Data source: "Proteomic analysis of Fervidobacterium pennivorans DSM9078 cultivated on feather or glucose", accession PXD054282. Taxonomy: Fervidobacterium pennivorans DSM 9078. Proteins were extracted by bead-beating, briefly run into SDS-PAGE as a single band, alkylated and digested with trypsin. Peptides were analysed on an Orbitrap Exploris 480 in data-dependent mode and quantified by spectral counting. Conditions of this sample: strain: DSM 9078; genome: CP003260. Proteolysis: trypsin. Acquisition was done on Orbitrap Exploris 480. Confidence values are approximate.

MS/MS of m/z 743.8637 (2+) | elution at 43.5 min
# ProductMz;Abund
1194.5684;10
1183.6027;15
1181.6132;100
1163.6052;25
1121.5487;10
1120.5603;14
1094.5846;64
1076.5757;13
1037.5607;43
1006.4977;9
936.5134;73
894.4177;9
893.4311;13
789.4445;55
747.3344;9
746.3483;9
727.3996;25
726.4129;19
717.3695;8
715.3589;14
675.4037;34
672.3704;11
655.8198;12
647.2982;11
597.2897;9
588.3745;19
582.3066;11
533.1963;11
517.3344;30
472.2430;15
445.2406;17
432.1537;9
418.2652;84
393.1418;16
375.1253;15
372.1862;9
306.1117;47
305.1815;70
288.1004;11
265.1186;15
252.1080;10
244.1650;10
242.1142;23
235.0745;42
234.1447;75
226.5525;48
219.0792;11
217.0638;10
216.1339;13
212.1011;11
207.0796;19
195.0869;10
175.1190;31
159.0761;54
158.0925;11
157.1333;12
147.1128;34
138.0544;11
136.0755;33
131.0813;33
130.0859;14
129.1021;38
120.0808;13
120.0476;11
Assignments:
147.1128 y1 +K
234.1447 y2 +S
305.1815 y3 +A
418.2652 y4 +L
517.3344 y5 +V
588.3745 y6 +A
675.4037 y7 +S
789.4445 y8 +N
936.5134 y9 +F
1037.5607 y10 +T
1094.5846 y11 +G
1181.6132 y12 +S
159.0761 b2 +SA
306.1117 b3 +M[Oxidation]
393.1418 b4 +S
129.1021 y1-H2O
130.0859 y1-NH3
216.1339 y2-H2O
1076.5757 y11-H2O
1163.6052 y12-H2O
582.3066 y12-H2O 2+
655.8198 y13-H2O 2+
242.1142 b3-CH4SO
288.1004 b3-H2O
432.1537 b5-H2O
533.1963 b6-H2O
131.0813 a2
207.0796 int M[Oxidation]S-CO
217.0638 int M[Oxidation]S-H2O
219.0792 int AM[Oxidation]
235.0745 int M[Oxidation]S
372.1862 int NSAV
120.0808 imm(F)
Peptide candidates:
* SAM[Oxidation]SGTFNSAVLASK, probability 0.99
PTMs: oxidation on M3 | Theoretical neutral mass: 1485.7133 Da | Explained intensity: 71% | Taxon: Fervidobacterium pennivorans | Measured neutral mass: 1485.713 Da | Peptide ends: one end was not made by the enzyme | Order taken from the database: S1-A2